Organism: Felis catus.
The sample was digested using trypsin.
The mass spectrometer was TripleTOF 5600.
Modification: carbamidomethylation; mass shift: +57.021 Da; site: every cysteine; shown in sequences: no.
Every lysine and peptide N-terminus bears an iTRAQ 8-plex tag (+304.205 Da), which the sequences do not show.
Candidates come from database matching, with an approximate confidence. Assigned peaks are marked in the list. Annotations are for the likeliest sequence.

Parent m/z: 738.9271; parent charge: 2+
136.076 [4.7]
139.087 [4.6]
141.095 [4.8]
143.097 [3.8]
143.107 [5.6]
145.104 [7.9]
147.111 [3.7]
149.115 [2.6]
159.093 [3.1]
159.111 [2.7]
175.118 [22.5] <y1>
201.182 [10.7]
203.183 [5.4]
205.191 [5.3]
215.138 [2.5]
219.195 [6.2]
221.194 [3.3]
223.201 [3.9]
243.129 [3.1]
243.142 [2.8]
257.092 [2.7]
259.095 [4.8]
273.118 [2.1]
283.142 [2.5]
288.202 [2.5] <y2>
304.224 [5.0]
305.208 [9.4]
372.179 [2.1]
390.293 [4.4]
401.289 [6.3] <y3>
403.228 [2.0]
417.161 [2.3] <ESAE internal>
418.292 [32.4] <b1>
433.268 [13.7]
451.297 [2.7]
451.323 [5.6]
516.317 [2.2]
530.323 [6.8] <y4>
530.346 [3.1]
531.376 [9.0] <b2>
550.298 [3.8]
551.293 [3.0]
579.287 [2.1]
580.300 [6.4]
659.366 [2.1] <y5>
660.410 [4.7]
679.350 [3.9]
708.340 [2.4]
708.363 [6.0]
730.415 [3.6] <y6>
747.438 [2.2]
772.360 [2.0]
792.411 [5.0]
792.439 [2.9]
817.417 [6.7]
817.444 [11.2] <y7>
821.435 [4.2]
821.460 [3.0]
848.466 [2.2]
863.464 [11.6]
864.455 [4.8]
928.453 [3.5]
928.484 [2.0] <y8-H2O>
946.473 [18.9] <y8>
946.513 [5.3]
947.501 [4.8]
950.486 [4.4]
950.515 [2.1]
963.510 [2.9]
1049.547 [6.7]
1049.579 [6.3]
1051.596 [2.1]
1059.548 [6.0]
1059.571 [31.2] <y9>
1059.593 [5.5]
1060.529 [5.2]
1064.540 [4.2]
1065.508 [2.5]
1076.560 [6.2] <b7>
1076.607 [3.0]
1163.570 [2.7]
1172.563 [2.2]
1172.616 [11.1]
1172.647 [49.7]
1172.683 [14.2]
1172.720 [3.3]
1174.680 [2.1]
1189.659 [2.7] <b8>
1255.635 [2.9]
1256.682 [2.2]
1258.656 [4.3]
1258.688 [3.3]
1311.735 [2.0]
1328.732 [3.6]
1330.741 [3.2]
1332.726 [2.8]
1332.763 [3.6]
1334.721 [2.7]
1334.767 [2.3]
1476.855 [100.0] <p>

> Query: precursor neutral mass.
1475.840 Da [(m/z − 1.00728) × 2].

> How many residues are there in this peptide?
10 residues in total.

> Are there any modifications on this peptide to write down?
No.

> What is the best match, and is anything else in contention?
LIESAEELIR
Confidence in the match: 99%
Probably mixed in: QM(ox)QLENVSVALEFLDR (3+, m/z 738.05): y3 403.228, y4 550.298, b2 580.300, b3 708.363, y7 863.464, b5 950.486